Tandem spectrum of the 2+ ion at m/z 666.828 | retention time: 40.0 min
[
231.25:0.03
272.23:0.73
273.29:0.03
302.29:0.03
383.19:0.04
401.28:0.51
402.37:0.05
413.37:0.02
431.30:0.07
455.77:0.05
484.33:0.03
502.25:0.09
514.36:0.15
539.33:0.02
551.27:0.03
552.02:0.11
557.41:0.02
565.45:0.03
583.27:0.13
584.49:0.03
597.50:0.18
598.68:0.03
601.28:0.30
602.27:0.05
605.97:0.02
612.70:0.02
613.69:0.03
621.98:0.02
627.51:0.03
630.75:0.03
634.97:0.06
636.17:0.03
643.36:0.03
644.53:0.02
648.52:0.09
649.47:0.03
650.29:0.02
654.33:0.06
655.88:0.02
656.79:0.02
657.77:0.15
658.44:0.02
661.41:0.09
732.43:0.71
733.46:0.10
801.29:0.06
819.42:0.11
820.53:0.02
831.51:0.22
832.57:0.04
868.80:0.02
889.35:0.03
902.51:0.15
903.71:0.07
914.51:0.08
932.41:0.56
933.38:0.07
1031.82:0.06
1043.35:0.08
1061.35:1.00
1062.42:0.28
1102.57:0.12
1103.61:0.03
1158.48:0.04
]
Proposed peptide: TEAEAVAM(+15.99)IEPR - confident, 99%
Mods: oxidation on M8 | Chemical formula: C55H93N15O21S | Monoisotopic mass: 1331.6391 Da | Matched intensity: 85% | Bonds covered: 10 of 11 | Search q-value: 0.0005 | Protein's organism: Butyrivibrio fibrisolvens | Observed mass: 1331.641 Da | Order not fixed by the main ion series: T1-E2
Assignments:
272.23: y2
401.28: y3
514.36: y4
661.41: y5
732.43: y6
831.51: y7
902.51: y8
1102.57: y10
552.02: y10 2+
231.25: b2
302.29: b3
431.30: b4
502.25: b5
601.28: b6
819.42: b8
932.41: b9
1061.35: b10
1158.48: b11
383.19: y3-H2O
643.36: y5-H2O
413.37: b4-H2O
484.33: b5-H2O
583.27: b6-H2O
654.33: b7-H2O
914.51: b9-H2O
657.77: prec-H2O 2+
402.37: y3 M+1
602.27: b6 M+1
733.46: y6 M+1
820.53: b8 M+1
832.57: y7 M+1
903.71: y8 M+1
933.38: b9 M+1
1062.42: b10 M+1
1103.61: y10 M+1

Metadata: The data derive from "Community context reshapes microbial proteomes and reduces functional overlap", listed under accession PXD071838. Enzyme: trypsin. Fragment ions were generated by CID. Fragment masses are of low resolution, good to about 0.5 m/z.